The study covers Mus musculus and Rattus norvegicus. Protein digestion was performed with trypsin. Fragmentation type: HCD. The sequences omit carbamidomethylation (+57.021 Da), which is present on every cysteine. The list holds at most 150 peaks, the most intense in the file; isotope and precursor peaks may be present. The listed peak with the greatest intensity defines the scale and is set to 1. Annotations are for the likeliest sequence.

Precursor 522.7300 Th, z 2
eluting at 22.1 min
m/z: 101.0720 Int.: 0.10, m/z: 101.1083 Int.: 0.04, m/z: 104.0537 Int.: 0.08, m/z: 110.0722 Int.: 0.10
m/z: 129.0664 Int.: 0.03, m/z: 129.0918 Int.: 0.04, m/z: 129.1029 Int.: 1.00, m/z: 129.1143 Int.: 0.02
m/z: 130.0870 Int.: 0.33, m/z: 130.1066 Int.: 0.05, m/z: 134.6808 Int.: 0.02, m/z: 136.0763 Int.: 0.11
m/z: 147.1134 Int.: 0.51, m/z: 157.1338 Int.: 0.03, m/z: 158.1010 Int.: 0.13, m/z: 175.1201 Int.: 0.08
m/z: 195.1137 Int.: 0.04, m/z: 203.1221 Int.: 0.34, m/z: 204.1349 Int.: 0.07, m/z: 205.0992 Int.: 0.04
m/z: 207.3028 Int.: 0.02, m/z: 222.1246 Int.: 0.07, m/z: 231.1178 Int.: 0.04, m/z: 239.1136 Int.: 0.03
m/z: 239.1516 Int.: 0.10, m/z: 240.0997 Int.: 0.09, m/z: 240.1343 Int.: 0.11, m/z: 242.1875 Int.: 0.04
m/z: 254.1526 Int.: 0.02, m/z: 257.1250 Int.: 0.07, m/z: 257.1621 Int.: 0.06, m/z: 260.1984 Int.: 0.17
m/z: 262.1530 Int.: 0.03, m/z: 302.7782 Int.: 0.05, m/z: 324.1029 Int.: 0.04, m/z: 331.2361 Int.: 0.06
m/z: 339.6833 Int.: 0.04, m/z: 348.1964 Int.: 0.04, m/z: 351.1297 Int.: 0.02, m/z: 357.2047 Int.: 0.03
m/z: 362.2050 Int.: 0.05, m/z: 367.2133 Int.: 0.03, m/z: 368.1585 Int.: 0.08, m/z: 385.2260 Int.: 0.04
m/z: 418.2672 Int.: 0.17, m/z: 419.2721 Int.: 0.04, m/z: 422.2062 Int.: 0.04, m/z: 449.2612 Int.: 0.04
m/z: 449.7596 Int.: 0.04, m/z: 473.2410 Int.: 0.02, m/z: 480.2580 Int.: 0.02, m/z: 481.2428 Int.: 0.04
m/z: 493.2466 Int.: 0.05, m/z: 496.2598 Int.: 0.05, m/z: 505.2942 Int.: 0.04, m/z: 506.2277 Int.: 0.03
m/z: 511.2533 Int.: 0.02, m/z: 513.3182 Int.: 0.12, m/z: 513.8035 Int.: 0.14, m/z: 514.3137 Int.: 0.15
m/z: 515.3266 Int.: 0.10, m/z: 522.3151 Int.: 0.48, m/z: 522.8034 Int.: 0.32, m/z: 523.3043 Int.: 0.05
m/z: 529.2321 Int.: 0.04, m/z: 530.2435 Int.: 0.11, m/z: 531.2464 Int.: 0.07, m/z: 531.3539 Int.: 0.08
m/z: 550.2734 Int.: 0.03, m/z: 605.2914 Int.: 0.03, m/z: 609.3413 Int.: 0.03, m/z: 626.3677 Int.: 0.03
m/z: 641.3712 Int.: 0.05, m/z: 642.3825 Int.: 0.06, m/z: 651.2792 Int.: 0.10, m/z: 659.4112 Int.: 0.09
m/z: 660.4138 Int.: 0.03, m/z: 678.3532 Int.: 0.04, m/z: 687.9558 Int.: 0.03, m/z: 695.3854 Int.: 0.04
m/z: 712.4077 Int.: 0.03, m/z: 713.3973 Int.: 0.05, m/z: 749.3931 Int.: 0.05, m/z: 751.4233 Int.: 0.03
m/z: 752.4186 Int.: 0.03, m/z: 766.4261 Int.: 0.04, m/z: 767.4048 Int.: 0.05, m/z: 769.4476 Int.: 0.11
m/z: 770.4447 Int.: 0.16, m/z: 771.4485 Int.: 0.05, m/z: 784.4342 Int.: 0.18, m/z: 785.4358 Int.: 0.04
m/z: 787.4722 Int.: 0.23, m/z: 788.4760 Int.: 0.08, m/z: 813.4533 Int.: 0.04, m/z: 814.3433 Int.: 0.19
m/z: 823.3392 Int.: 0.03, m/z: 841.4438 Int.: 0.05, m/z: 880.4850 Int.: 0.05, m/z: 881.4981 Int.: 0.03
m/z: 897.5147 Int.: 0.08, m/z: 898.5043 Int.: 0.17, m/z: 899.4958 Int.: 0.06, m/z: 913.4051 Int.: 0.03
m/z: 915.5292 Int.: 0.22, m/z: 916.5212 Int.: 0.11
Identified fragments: 147.1134 -> y1 +K | 362.2050 -> y3 +SQ | 651.2792 -> y5 +CE | 814.3433 -> y6 +Y | 913.4051 -> y7 +V | 231.1178 -> b2 +MV | 129.1029 -> y1-18 | 130.0870 -> y1-17 | 473.2410 -> y4-18 | 203.1221 -> a2 | 101.0720 -> immonium Q | 101.1083 -> immonium K | 104.0537 -> immonium M | 136.0763 -> immonium Y | 130.1066 -> y1-18 M+1
Match: MVYCESQK
ID confidence: 98%
Modified residues: only the fixed ones | Precursor mass error: +3.7 ppm | Share of listed intensity explained: 31% | Bond coverage: 5 of 7 | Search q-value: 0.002
Probably mixed in: KQQQLSALK (2+, m/z 522.32): 257.1621 -> b2 | 260.1984 -> y2 | 331.2361 -> y3 | 418.2672 -> y4 | 531.3539 -> y5 | 626.3677 -> b5 | 659.4112 -> y6 | 713.3973 -> b6 | 784.4342 -> b7 | 787.4722 -> y7 | 897.5147 -> b8 | 915.5292 -> y8